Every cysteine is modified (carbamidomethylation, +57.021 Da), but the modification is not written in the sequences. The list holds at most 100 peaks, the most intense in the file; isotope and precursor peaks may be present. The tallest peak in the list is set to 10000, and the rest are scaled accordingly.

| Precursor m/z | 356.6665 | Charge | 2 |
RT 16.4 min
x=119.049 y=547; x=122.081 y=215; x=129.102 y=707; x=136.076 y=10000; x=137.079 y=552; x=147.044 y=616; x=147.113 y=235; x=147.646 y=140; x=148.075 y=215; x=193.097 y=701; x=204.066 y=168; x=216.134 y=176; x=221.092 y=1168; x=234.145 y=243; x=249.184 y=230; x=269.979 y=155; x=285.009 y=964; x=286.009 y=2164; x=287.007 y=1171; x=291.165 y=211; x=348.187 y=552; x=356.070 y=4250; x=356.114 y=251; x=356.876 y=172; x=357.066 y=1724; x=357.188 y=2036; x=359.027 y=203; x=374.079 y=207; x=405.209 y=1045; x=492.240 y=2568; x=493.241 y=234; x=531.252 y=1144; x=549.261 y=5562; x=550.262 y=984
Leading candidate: YGSGGGSK (very strong, 99%)
Precursor mass error: -0.4 ppm
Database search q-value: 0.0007
Protein match: Keratin, type II cytoskeletal 2 epidermal (KRT2, P35908)
Organism: Homo sapiens
Observed mass: 711.318 Da
Residues whose order the peaks leave open: none
Marked peaks: y1-H2O (129.102), Imm-Y (136.076), Imm-Y isotope (137.079), y1 (147.113), a2 (193.097), y2-H2O (216.134), b2 (221.092), y2 (234.145), y3 (291.165), y4 (348.187), y5 (405.209), y6 (492.240), y6 isotope (493.241), y7-H2O (531.252), y7 (549.261), y7 isotope (550.262)

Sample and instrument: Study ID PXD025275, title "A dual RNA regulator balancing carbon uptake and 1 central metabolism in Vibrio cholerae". Organism of origin: Vibrio cholerae O1 biovar El Tor str. N16961. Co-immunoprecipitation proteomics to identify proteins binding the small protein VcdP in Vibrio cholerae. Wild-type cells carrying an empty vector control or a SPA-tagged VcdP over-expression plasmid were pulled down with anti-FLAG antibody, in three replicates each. Protein cleavage by trypsin. The spectra come from Q Exactive Plus, and fragmentation was by HCD.